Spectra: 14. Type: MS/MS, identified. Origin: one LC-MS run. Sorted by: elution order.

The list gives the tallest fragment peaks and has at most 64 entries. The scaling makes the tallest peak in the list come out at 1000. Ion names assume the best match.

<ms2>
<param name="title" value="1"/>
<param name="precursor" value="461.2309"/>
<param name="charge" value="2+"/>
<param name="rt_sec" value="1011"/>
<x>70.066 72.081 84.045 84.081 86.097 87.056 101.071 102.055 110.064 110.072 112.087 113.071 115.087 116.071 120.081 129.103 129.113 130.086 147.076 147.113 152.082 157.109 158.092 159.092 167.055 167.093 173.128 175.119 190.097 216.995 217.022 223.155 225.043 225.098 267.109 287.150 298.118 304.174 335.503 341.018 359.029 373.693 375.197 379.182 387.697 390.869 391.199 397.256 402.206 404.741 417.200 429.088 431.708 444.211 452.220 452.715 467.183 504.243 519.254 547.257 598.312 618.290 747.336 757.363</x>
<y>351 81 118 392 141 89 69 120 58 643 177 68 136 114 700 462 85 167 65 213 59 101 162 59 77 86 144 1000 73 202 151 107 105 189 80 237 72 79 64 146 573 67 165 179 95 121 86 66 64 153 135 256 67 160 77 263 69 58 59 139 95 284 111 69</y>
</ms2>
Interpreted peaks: y1 (175.119); y3 (375.197); y4 (504.243); y6++ (387.697); b2 (304.174); b4 (547.257); b5 (618.290); b6 (747.336); y1-H2O (157.109); y1-NH3 (158.092); y6-NH3 (757.363); y6-NH3++ (379.182); b2-NH3 (287.150); prec-H2O++ (452.220); prec-NH3++ (452.715); imm. E-H2O (84.045); imm. N (87.056); imm. E (102.055); imm. R-NH3 (112.087); imm. F (120.081); imm. R (129.113)
Plausible peptides:
1) FRNEAER [almost certain]

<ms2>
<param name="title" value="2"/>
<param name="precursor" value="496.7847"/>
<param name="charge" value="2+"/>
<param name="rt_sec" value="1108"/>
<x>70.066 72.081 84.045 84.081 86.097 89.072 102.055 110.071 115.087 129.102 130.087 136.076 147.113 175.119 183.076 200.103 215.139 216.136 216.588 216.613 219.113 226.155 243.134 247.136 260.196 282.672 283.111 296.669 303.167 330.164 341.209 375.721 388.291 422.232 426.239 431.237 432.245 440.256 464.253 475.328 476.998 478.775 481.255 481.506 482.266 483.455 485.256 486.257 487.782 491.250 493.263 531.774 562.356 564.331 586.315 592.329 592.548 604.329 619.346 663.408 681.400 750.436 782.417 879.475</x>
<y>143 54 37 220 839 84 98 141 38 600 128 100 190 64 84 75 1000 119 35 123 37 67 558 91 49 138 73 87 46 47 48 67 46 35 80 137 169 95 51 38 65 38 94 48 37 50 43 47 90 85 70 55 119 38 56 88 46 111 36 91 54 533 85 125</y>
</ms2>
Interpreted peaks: y1 (147.113); y2 (260.196); y3 (388.291); y4 (475.328); y5 (562.356); y6 (663.408); y7 (750.436); y7++ (375.721); y8 (879.475); b2 (243.134); b3 (330.164); y1-H2O (129.102); y1-NH3 (130.087); y8-H2O++ (431.237); a2 (215.139); prec-H2O++ (487.782); int(SK) (216.136); int(SSK) (303.167); imm. E-H2O (84.045); imm. K-NH3 (84.081); imm. L/I (86.097); imm. E (102.055)
Plausible peptides:
1) LESTSSKIK [almost certain]

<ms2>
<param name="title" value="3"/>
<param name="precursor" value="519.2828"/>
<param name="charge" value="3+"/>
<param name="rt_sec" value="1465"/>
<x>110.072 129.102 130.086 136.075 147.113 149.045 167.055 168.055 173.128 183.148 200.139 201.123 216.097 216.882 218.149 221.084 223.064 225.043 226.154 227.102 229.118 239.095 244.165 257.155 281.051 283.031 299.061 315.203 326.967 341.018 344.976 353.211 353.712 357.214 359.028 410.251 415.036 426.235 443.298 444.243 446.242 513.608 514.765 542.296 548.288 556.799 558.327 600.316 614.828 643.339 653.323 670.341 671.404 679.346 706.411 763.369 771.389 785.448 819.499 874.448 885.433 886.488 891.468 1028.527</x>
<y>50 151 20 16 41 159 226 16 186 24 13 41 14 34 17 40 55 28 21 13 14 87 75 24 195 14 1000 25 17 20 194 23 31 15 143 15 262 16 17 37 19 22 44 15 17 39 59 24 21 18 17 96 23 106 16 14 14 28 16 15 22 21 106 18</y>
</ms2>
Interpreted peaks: y1 (147.113); y2 (244.165); y3 (315.203); y4 (443.298); y5 (558.327); y6 (671.404); y7 (785.448); y8 (886.488); y10++ (556.799); y11++ (600.316); b3 (357.214); b4 (444.243); b6 (670.341); b7 (771.389); b8 (885.433); y1-H2O (129.102); y1-NH3 (130.086); y2-H2O (226.154); y10-NH3++ (548.288); b4-H2O (426.235); b6-NH3 (653.323); prec-NH3+++ (513.608)
Plausible peptides:
1) KVESPETNIDKAPK [highly likely]

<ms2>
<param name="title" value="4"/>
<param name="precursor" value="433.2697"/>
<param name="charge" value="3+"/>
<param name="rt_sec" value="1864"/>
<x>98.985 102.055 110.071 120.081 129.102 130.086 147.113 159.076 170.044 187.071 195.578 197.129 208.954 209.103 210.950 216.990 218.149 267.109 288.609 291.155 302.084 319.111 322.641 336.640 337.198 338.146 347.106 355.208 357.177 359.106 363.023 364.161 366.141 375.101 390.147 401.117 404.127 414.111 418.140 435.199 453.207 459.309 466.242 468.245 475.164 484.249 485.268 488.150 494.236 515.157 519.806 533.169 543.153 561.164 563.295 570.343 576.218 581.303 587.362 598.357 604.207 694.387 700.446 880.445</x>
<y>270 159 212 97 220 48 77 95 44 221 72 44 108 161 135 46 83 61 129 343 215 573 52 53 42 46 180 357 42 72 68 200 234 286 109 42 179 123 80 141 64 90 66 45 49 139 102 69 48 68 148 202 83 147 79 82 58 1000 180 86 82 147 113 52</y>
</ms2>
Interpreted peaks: y1 (147.113); y4 (459.309); y5 (587.362); y6 (700.446); b4 (485.268); b5 (598.357); y1-H2O (129.102); y1-NH3 (130.086); y5-NH3 (570.343); y9-H2O++ (519.806); b4-NH3 (468.245); imm. E (102.055)
Plausible peptides:
1) KLNEILQVRGK [highly likely]

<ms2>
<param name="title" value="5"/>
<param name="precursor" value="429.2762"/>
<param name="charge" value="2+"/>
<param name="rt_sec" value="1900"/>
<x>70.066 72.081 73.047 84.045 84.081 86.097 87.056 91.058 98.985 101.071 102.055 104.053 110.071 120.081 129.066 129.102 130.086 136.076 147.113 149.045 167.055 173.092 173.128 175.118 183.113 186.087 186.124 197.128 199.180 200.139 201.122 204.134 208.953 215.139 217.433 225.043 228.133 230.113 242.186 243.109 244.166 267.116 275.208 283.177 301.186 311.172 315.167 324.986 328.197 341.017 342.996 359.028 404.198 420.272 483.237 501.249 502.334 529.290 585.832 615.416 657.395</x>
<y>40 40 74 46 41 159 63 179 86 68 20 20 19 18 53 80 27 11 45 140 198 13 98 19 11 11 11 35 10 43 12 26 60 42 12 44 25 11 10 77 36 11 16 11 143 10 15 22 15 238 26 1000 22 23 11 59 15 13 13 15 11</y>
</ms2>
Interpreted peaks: y1 (147.113); y2 (275.208); y4 (502.334); y5 (615.416); y1-H2O (129.102); y1-NH3 (130.086); a1 (102.055); a2 (215.139); prec-H2O++ (420.272); imm. E-H2O (84.045); imm. K-NH3 (84.081); imm. L/I (86.097); imm. N (87.056)
Plausible peptides:
1) ELLNLKK [highly likely]
Apparently also in the isolation window: GANLPCPGK [z=2] - b2 (129.066); y2 (204.134); b3 (243.109); y3 (301.186); y4 (404.198); y5 (501.249)

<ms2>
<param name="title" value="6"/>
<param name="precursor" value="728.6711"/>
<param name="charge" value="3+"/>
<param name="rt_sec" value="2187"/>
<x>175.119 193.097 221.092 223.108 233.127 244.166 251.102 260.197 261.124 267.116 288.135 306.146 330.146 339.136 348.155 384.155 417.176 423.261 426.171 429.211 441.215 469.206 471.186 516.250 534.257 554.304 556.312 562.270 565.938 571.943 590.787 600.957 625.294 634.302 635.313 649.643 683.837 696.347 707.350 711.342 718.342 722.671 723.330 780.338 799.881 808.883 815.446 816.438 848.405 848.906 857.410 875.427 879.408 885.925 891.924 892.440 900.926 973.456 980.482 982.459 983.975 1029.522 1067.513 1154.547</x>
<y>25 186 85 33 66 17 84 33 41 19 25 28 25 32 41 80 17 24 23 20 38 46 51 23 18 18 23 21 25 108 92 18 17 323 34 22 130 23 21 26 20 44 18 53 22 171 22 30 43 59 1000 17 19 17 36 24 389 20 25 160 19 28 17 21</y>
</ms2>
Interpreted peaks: y1 (175.119); y12++ (562.270); y13++ (590.787); y14++ (634.302); y15++ (683.837); y17++ (808.883); y18++ (857.410); y19++ (900.926); y19+++ (600.957); y20++ (982.459); b2 (221.092); b3 (384.155); b4 (471.186); y9-NH3 (875.427); y14-H2O++ (625.294); y16-H2O++ (718.342); y17-H2O++ (799.881); y18-H2O++ (848.405); y19-H2O++ (891.924); y20-H2O++ (973.456); a2 (193.097); prec-H2O+++ (722.671); int(YS-CO) (223.108); int(PY-CO) (233.127); int(YS) (251.102); int(PY) (261.124); int(YSP-H2O) (330.146); int(YSP) (348.155); int(PYSVS) (534.257); y18-H2O++ iso1 (848.906)
Plausible peptides:
1) GYYSPYSVSGSGSTAGSRTGSR [highly likely]

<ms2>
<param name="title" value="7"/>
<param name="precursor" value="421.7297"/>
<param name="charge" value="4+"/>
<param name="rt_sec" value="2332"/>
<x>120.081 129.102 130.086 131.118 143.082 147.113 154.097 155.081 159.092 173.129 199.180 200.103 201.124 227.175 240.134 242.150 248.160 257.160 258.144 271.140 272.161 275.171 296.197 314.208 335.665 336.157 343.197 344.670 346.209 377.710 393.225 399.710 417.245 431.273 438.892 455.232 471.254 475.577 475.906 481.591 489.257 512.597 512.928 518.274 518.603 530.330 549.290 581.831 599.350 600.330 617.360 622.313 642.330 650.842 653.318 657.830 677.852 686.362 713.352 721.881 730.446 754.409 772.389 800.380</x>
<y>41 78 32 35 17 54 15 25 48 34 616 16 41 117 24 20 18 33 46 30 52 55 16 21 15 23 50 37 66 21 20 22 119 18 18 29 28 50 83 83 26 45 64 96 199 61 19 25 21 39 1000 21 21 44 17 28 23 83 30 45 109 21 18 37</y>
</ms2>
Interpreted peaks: y1 (147.113); y2 (275.171); y3 (431.273); y5 (754.409); y5++ (377.710); y9++ (650.842); y10++ (686.362); y11++ (721.881); y11+++ (481.591); b2 (242.150); y1-H2O (129.102); y1-NH3 (130.086); y2-H2O (257.160); y2-NH3 (258.144); y4-NH3 (600.330); y8-NH3++ (549.290); y9-NH3++ (642.330); y10-NH3++ (677.852); int(AA) (143.082); int(QA) (200.103); int(QAA) (271.140); imm. F (120.081); imm. W (159.092)
Plausible peptides:
1) IQAAWRGFHWRQK [almost certain]
Apparently also in the isolation window: LISLAAQK [z=2] - b2 (227.175); b3 (314.208); y3 (346.209); y4 (417.245); y5 (530.330); y6 (617.360); y7 (730.446)

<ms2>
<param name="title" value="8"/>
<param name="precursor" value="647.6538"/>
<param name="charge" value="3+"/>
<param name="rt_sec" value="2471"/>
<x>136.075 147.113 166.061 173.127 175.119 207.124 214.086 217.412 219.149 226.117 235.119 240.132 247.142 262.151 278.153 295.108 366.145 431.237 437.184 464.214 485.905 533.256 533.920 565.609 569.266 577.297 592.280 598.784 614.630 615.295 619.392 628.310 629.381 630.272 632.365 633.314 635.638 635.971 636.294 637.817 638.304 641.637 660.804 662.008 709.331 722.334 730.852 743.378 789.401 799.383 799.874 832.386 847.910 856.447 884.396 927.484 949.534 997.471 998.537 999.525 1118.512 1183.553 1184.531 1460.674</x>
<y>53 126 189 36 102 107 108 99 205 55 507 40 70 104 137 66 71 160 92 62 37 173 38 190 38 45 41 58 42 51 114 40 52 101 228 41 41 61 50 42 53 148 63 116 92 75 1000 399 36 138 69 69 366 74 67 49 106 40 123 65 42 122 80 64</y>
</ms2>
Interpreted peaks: y1 (147.113); y2 (278.153); y4 (464.214); y5 (577.297); y13 (1460.674); y13++ (730.852); y14++ (799.383); y14+++ (533.256); y15++ (847.910); y15+++ (565.609); y16+++ (614.630); b2 (247.142); y13-NH3++ (722.334); a2 (219.149)
Plausible peptides:
1) VFPHPNRMQAGEIGEMK [highly likely]

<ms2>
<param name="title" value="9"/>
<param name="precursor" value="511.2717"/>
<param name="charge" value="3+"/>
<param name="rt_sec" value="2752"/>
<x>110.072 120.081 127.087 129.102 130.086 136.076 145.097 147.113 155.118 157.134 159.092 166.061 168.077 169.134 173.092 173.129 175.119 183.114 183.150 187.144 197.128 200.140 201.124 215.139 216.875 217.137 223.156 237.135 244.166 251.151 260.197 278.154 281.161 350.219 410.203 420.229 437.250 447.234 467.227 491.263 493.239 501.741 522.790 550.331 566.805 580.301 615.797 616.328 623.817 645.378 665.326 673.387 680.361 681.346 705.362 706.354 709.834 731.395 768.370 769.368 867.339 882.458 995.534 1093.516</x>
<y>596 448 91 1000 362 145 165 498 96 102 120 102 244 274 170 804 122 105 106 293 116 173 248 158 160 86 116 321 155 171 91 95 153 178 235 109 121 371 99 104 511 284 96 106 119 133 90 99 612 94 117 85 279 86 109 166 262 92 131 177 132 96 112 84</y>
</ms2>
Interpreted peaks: y1 (147.113); y2 (260.197); y8++ (522.790); y9++ (580.301); y10++ (623.817); y11++ (680.361); b2 (173.092); y1-H2O (129.102); y1-NH3 (130.086); a2 (145.097)
Plausible peptides:
1) ATISDEEIERQLK [almost certain]

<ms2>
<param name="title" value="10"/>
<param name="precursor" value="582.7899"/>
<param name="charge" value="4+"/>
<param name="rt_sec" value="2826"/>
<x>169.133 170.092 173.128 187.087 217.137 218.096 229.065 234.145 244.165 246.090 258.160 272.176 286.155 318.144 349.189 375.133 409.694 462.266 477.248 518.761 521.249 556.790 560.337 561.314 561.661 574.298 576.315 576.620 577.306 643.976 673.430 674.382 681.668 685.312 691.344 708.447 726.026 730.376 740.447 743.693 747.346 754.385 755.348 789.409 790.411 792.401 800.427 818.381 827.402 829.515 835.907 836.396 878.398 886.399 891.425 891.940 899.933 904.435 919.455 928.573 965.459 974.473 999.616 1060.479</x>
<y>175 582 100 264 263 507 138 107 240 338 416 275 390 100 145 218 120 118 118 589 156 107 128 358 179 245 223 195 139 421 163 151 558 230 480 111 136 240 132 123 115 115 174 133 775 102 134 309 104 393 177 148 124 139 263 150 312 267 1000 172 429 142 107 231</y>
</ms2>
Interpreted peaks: y2 (234.145); y6 (674.382); y7 (789.409); y8 (904.435); y9++ (521.249); y15++ (835.907); y16++ (899.933); y17++ (965.459); y17+++ (643.976); y18+++ (681.668); y19+++ (743.693); b2 (286.155); y15-NH3++ (827.402); y16-NH3++ (891.425); a2 (258.160)
Plausible peptides:
1) VWIMQSERGISHDDIAQQSK [almost certain]
Apparently also in the isolation window: NMEVDVQAMK [z=2] - b2 (246.090); y3 (349.189); b3 (375.133); y4 (477.248); y5 (576.315); y6 (691.344); y7 (790.411); y8 (919.455)

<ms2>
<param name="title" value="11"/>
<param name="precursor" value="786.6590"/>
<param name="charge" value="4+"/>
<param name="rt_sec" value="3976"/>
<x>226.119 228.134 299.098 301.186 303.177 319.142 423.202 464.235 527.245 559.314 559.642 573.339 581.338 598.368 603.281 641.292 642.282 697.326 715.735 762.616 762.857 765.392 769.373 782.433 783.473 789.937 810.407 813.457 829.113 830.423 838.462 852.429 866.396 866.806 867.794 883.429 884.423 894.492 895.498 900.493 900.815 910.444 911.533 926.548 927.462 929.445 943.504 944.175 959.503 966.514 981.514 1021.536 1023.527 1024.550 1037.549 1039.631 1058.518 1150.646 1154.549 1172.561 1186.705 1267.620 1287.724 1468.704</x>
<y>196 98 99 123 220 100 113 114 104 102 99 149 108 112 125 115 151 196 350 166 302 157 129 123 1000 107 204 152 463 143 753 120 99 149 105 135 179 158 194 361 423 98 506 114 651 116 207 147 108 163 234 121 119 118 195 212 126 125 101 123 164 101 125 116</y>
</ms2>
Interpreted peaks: y5 (573.339); y7 (783.473); y8 (911.533); y9 (1039.631); y10 (1186.705); y14++ (789.937); y15++ (838.462); y15+++ (559.314); y22+++ (829.113); y23+++ (866.806); y24+++ (900.493); y25+++ (943.504); y26+++ (981.514); b13 (1468.704); b3-NH3 (299.098); b6-H2O (641.292); b21-NH3++ (1172.561); int(QP) (226.119); int(PDRQAE) (697.326)
Plausible peptides:
1) SNNETLPDRQAELPGAYTFKQPLSLTPR [highly likely]

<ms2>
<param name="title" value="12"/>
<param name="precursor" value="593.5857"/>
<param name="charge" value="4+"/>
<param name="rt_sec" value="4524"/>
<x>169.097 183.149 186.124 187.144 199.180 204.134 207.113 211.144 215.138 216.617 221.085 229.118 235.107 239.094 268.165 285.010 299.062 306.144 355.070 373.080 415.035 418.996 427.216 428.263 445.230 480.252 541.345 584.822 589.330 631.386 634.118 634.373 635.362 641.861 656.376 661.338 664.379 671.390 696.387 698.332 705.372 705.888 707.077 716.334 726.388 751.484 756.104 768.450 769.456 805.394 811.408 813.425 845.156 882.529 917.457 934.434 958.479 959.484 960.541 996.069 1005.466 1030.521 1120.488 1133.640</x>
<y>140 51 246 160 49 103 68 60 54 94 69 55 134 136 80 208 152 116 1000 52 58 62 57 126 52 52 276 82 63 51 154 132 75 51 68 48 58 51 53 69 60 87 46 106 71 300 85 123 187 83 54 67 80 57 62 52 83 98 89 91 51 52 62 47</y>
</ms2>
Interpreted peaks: y4 (428.263); y5 (541.345); y7 (751.484); y12++ (671.390); y18+++ (696.387); b9 (917.457); b10 (1030.521); prec-NH3++++ (589.330)
Plausible peptides:
1) GGGISM[Oxidation]RELIVEFSKPLLPVGR [highly likely]

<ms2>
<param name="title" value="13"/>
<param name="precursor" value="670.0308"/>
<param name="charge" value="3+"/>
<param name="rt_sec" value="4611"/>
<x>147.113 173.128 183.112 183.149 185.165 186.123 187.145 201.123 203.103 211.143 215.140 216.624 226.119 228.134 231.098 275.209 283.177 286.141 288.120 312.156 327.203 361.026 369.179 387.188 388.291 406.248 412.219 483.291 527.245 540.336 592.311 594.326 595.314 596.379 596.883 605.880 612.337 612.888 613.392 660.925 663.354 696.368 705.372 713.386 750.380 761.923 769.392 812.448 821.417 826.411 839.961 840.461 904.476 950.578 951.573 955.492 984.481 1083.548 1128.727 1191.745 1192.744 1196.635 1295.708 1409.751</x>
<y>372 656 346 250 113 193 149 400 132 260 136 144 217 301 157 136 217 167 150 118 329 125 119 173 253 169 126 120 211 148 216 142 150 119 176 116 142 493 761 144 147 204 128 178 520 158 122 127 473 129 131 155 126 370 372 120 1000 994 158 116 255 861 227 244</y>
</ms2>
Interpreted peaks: y1 (147.113); y3 (406.248); y5 (592.311); y6 (663.354); y7 (750.380); y8 (821.417); y9 (984.481); y10 (1083.548); y11 (1196.635); y12 (1295.708); y13 (1409.751); y13++ (705.372); y14++ (761.923); y16++ (839.961); y17++ (904.476); b2 (201.123); b4 (387.188); b7 (713.386); b8 (812.448); b2-H2O (183.112); b3-H2O (312.156); b4-H2O (369.179); a2 (173.128); int(TE-CO) (203.103); int(LN) (228.134); int(TE) (231.098); int(EGV) (286.141); int(TEG) (288.120); int(VLN) (327.203); y16++ iso1 (840.461)
Plausible peptides:
1) VTEGVLNVIVYASAADKMK [almost certain]

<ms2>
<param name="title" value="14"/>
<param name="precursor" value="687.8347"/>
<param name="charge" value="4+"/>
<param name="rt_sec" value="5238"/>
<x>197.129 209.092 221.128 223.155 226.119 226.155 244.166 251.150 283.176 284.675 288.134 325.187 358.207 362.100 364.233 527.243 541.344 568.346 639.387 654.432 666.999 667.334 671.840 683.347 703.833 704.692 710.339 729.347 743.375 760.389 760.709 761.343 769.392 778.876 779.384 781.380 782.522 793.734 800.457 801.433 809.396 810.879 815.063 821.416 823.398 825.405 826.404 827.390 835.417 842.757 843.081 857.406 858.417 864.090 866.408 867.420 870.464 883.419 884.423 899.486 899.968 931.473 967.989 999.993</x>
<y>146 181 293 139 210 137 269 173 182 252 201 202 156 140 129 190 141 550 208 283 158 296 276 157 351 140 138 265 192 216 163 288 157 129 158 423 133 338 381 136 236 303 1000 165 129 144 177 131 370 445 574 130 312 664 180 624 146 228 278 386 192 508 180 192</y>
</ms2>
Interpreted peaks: y12++ (703.833); y13++ (761.343); y14++ (810.879); y15++ (867.420); y16++ (931.473); y17++ (999.993); y17+++ (666.999); y18+++ (704.692); y20+++ (781.380); y21+++ (815.063); y22+++ (864.090); b12++ (671.840); b15++ (857.406); y13-CH4SO++ (729.347); y14-CH4SO++ (778.876); y15-CH4SO++ (835.417); y15-H2O++ (858.417); b3-H2O (288.134); y17+++ iso1 (667.334); y14-CH4SO++ iso1 (779.384)
Plausible peptides:
1) GTFTDDLHKLVDNWARDAM[Oxidation]NLSGR [highly likely]

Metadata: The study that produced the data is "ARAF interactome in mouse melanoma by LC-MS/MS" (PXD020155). The material is from Mus musculus. The sample: strain: NRAS-mutated mouse melanoma cells; material: cultured melanoma cells; medium: HAM F-12 with 10% fetal bovine serum; extract: anti-ARAF immunoprecipitation, on-bead tryptic digest. enzyme=trypsin. Tandem mass spectra were obtained on Q Exactive HF-X by means of HCD fragmentation.